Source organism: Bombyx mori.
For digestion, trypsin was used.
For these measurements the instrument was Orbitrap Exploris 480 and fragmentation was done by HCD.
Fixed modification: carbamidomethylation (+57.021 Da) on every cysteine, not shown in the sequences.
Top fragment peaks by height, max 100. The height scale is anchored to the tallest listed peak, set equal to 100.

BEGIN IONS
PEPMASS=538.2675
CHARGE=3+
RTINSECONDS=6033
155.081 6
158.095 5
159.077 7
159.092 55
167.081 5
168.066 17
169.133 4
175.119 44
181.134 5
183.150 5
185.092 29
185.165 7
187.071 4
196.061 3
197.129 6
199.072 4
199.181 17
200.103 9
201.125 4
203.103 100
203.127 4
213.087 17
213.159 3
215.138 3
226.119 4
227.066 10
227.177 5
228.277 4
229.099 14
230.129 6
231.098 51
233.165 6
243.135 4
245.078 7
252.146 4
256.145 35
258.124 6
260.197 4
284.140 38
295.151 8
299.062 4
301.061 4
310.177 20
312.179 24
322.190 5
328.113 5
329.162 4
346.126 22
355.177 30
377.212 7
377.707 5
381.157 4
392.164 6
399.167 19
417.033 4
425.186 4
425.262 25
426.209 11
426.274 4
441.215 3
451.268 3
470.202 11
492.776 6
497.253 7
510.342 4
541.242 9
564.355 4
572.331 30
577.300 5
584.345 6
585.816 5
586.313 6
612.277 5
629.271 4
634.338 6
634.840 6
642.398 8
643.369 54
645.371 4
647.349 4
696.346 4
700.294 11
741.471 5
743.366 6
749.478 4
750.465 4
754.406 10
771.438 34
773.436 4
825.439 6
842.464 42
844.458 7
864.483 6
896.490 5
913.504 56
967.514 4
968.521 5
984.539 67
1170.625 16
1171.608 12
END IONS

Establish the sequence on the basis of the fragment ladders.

The neutral mass is 1611.781 Da for the 3+ precursor at m/z 538.2675.

y series from the C-terminal end, starting value H2O + H+ (19.018):
y1 175.119: +156.101 = R
y2 312.179: +137.060 = H
y3 425.262: +113.083 = L/I
y4 572.331: +147.069 = F
y5 643.369: +71.038 = A
y7 842.464: +199.095 = tentatively A + Q, order unknown
y8 913.504: +71.040 = A
y9 984.539: +71.035 = A
y10 1170.625: +186.086 = W
Last y ion to MH+: 442.16 = a gap (residues unknown)

b series, N-terminal end first, starting from the mass of a proton (1.007):
b2 231.098: +230.091 = tentatively E + T, or M + V, order unknown
b3 346.126: +115.028 = D
b(n) 700.294: +354.168 = a gap (residues unknown)

b 346.126 plus y 1170.625 differs from the neutral mass plus two protons by 97.04 = P

Together the steps give {230.091}DPWAA{199.095}AFLHR, with each open stretch written as its mass. L stands for leucine or isoleucine, which have the same mass.

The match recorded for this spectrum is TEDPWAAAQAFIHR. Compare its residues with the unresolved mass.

230.091: TE, 230.090 by calculation
199.095: AQ, 199.096 by calculation
Its calculated mass is 1611.779 Da, and the precursor gives 1611.781.

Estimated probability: 0.99
Identified fragments: 175.119 y(1); 312.179 y(2); 425.262 y(3); 572.331 y(4); 643.369 y(5); 322.190 y(5)^2; 842.464 y(7); 913.504 y(8); 984.539 y(9); 492.776 y(9)^2; 1170.625 y(10); 585.816 y(10)^2; 634.338 y(11)^2; 231.098 b(2); 346.126 b(3); 700.294 b(6); 158.095 y(1)-NH3; 295.151 y(2)-NH3; 754.406 y(6)-NH3; 377.707 y(6)-NH3^2; 825.439 y(7)-NH3; 967.514 y(9)-NH3; 577.300 y(10)-NH3^2; 213.087 b(2)-H2O; 328.113 b(3)-H2O; 203.103 a(2); 200.103 internal-AQ; 227.066 internal-ED-H2O; 230.129 internal-WA-CO; 245.078 internal-ED; 256.145 internal-PW-CO; 258.124 internal-WA; 284.140 internal-PW; 329.162 internal-WAA; 355.177 internal-PWA; 399.167 internal-DPW; 470.202 internal-DPWA; 497.253 internal-PWAAA; 159.092 imm. W; 586.313 y(10)^2+i; 634.840 y(11)^2+i